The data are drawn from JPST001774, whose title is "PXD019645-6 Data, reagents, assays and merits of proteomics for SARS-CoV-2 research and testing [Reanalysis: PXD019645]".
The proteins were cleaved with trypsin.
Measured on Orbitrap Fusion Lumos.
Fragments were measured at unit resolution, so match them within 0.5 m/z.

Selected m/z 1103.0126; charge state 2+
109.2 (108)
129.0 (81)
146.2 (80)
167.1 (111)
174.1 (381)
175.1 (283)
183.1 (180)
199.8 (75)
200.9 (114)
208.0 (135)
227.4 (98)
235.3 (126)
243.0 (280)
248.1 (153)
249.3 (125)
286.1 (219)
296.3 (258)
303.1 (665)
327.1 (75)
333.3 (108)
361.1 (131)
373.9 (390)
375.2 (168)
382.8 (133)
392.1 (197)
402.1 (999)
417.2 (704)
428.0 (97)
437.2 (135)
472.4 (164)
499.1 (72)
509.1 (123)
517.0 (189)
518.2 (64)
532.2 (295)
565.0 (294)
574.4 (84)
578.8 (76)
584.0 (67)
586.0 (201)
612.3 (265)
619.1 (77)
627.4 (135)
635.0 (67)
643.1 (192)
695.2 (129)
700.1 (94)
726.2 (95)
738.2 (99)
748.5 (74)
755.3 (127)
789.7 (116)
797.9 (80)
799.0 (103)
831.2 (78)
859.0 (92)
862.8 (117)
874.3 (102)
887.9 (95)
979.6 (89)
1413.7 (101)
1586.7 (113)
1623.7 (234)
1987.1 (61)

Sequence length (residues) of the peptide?
It contains 17 residues.

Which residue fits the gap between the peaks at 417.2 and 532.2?
With a residue mass of 115.0, aspartate (D) matches the gap of 115.0.

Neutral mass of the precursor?
Taking the proton mass 1.00728 off the m/z and then multiplying by 2 gives 2204.011 Da.

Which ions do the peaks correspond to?
175.1 y1 +R; 417.2 y3 +LE; 532.2 y4 +D; 619.1 y5 +S; 748.5 y6 +E; 174.1 b1 +(ac)-M; 303.1 b2 +E; 402.1 b3 +V; 1586.7 b12; 286.1 y2-H2O; 1623.7 y13-NH3

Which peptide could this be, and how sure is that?
(ac)-MEVYIPSFRYEESDLER
Conf.: firm, 99%
Other candidates: none

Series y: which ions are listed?
y1, y3, y4, y5 and y6.

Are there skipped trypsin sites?
1 missed: after R9.

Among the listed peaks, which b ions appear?
b1, b2, b3 and b12.

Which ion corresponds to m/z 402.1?
What appears at m/z 402.1 is b3, namely the first 3 residues (MEV), charge 1+.